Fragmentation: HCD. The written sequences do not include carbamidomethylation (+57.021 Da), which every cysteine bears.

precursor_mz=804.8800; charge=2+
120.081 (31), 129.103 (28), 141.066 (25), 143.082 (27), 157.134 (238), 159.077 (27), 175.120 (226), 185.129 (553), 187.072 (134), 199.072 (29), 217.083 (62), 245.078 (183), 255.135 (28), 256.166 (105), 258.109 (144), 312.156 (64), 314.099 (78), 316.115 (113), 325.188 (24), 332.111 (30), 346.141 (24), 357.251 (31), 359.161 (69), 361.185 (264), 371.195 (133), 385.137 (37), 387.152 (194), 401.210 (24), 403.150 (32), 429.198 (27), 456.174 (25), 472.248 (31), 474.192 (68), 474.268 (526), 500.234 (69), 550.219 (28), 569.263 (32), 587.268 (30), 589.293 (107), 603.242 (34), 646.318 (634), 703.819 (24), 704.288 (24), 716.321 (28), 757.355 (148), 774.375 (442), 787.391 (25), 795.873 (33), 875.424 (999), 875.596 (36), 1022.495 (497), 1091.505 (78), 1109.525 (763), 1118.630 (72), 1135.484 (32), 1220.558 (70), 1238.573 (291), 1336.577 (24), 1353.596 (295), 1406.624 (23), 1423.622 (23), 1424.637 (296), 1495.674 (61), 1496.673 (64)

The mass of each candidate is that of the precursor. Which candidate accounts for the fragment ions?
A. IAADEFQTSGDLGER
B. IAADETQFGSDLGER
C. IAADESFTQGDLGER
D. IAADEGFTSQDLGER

(C)

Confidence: 0.99
Ion assignments:
m/z 120.081: F immonium
m/z 143.082: int(AA)
m/z 157.134: a2
m/z 159.077: int(AD-CO)
m/z 175.120: y1
m/z 185.129: b2
m/z 187.072: int(AD)
m/z 199.072: int(ES-H2O)
m/z 217.083: int(ES)
m/z 245.078: int(DE)
m/z 256.166: b3
m/z 258.109: int(AAD)
m/z 314.099: int(DES-H2O)
m/z 316.115: int(ADE)
m/z 332.111: int(DES)
m/z 361.185: y3
m/z 371.195: b4
m/z 387.152: int(AADE)
m/z 403.150: int(ADES)
m/z 474.268: y4
m/z 500.234: b5
m/z 569.263: b6-H2O
m/z 587.268: b6
m/z 589.293: y5
m/z 646.318: y6
m/z 703.819: y13-H2O 2+
m/z 716.321: b7-H2O
m/z 757.355: y7-NH3
m/z 774.375: y7
m/z 795.873: precursor-H2O 2+
m/z 875.424: y8
m/z 1022.495: y9
m/z 1091.505: y10-H2O
m/z 1109.525: y10
m/z 1135.484: b11
m/z 1220.558: y11-H2O
m/z 1238.573: y11
m/z 1336.577: y12-NH3
m/z 1353.596: y12
m/z 1406.624: y13-H2O
m/z 1424.637: y13
m/z 1495.674: y14
m/z 1496.673: y14 isotope